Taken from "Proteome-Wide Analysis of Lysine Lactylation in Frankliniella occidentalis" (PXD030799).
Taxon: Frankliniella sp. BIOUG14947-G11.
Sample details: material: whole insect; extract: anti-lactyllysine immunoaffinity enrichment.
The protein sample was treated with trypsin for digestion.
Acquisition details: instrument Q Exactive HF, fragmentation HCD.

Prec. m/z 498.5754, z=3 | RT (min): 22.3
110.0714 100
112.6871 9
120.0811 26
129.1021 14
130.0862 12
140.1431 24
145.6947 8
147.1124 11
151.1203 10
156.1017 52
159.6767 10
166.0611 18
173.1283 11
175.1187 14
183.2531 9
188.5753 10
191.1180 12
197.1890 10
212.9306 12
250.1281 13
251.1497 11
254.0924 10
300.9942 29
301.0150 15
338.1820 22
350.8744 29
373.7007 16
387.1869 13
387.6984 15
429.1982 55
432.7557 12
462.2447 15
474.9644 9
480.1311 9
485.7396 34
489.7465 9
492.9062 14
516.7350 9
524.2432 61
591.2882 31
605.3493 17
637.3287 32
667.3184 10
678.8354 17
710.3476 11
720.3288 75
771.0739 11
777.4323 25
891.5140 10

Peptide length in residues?
11 amino acid residues.

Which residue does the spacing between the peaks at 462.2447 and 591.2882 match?
Spacing 129.0435 -> glutamate (E), residue mass 129.0426.

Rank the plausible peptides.
* HK[Lactyl]ADIHEEWTR	0.90

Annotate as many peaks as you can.
y1 = 175.1187 | y3 = 462.2447 | y4 = 591.2882 | y5 = 720.3288 | y6^2 = 429.1982 | y7^2 = 485.7396 | y10^2 = 678.8354 | b2 = 338.1820 | b4 = 524.2432 | b5 = 637.3287 | b6^2 = 387.6984 | b8^2 = 516.7350 | int IH = 251.1497 | int K[Lactyl]AD = 387.1869 | imm. H = 110.0714

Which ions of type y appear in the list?
y1, y3, y4, y5, y6, y7 and y10.

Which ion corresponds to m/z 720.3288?
mz=720.3288; ion=y5; description=the last 5 residues (EEWTR), charge 1+